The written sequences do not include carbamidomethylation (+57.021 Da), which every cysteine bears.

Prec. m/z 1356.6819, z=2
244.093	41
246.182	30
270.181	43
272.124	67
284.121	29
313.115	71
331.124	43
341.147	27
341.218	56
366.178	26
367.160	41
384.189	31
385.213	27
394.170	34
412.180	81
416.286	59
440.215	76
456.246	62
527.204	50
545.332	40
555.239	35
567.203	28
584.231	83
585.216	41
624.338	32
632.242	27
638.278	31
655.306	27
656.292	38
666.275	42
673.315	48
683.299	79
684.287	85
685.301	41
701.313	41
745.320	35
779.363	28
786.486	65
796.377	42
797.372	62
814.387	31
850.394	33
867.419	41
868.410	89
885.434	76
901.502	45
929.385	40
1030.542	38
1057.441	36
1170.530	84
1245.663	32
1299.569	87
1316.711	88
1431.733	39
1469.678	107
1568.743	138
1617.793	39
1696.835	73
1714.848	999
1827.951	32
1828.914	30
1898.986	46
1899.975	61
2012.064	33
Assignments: 246.18 y2 +VK, 416.29 y4 +GL, 545.33 y5 +E, 786.49 y7 +QI, 901.50 y8 +D, 1030.54 y9 +E, 1245.66 y11 +SK, 1316.71 y12 +A, 1431.73 y13 +D, 1617.79 y15 +GE, 1714.85 y16 +P, 1827.95 y17 +I, 1898.99 y18 +A, 2012.06 y19 +I, 244.09 b2 +EN, 331.12 b3 +S, 701.31 b7, 814.39 b8 +I, 885.43 b9 +A, 1696.84 y16-H2O, 313.12 b3-H2O, 412.18 b4-H2O, 527.20 b5-H2O, 584.23 b6-H2O, 585.22 b6-NH3, 683.30 b7-H2O, 684.29 b7-NH3, 796.38 b8-H2O, 797.37 b8-NH3, 867.42 b9-H2O, 868.41 b9-NH3, 673.32 a7, 270.18 internal GVI, 272.12 internal VDG, 341.22 internal GVIA, 1899.98 y18 13C
Proposed peptides:
* ENSVDGVIAIPGEDASKEDQIEGLVK, probability 0.99
Modified residues: none; Explained intensity: 69%; Bonds covered: 16 of 25; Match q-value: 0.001; Observed mass: 2711.349 Da; Residues whose order the peaks leave open: E1-N2, V4-V7, G12-E13, S16-K17, Q20-I21, G23-L24, V25-K26

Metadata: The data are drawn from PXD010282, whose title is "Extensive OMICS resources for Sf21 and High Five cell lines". The study's record names Spodoptera frugiperda and Trichoplusia ni. The sample: strain: Sf21; material: cells; extract: tryptic peptides, high pH reversed-phase prefractionated; method: MaxQuant Andromeda peak list, HCD FTMS. Proteolysis was carried out with trypsin. Note that fragments of known charge are reported as if singly charged.